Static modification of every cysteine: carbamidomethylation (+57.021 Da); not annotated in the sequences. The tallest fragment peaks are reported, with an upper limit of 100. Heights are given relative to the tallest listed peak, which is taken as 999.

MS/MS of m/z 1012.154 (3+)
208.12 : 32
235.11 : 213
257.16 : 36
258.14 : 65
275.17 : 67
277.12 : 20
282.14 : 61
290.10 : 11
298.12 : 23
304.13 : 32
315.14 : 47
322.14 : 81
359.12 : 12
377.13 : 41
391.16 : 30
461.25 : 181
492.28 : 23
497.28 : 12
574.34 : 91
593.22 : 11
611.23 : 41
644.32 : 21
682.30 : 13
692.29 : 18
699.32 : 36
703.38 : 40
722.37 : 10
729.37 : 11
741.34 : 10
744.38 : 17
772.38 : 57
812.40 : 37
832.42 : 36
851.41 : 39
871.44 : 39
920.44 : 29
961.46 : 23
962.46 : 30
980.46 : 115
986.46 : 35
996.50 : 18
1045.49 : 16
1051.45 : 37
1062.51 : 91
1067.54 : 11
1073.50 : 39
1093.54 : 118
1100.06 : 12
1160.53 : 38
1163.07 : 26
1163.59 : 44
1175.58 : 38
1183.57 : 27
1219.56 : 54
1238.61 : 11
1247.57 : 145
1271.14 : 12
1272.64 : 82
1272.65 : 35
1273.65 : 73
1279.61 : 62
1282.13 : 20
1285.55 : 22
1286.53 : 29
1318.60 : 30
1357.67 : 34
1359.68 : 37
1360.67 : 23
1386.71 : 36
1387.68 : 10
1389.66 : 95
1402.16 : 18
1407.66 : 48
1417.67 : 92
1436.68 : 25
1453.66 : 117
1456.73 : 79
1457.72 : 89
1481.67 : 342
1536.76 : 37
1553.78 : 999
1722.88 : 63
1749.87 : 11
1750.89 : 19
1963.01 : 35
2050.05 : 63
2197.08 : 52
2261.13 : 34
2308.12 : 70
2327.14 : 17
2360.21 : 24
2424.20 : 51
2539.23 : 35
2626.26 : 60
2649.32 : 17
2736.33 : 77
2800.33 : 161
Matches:
1. YASSSDVQM(ox)SGRPVPPSPLTEEEIWQK 99%
PTMs: oxidation on M9 | Molecular formula: C132H204N34O46S | Calculated monoisotopic mass: 3033.4390 Da | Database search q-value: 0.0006 | Order not fixed by the main ion series: Y1-A2, G11-R12, P13-V14, Q26-K27
Matched peaks: b2 at 235.11 | y2-H2O at 257.16 | y2-NH3 at 258.14 | y2 at 275.17 | internal PPS at 282.14 | internal SSD at 290.10 | b3-H2O at 304.13 | internal WQ at 315.14 | b3 at 322.14 | internal SSSD at 377.13 | b4-H2O at 391.16 | y3 at 461.25 | internal PPSPL at 492.28 | y4 at 574.34 | b6-H2O at 593.22 | b6 at 611.23 | b7-H2O at 692.29 | internal PLTEEE at 699.32 | y5 at 703.38 | b14++ at 741.34 | y6 at 832.42 | y7 at 961.46 | y8-NH3 at 1045.49 | y8 at 1062.51 | y20++ at 1163.07 | y9 at 1175.58 | y10 at 1272.65 | b12 at 1285.55 | b13-CH4SO at 1318.60 | y11 at 1359.68 | b14-CH4SO at 1417.67 | a14 at 1453.66 | y12 at 1456.73 | b14 at 1481.67 | y13-NH3 at 1536.76 | y13 at 1553.78 | y15 at 1749.87 | y15 isotope at 1750.89 | y17 at 1963.01 | y18 at 2050.05 | y19 at 2197.08 | y20-NH3 at 2308.12 | y21 at 2424.20 | y22 at 2539.23 | y23 at 2626.26 | y24-CH4SO at 2649.32 | y25-CH4SO at 2736.33 | y25 at 2800.33

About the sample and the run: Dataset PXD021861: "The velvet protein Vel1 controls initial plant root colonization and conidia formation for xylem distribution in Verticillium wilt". Source species: Verticillium dahliae JR2. Recorded for this sample: strain: JR2; material: mycelium; medium: potato dextrose medium; time: 72 h growth; extract: GFP-Trap affinity pull-down. Enzyme used for proteolysis: trypsin. Data were collected on Q Exactive HF. Charge deconvolution was applied to those fragments whose charge was readable.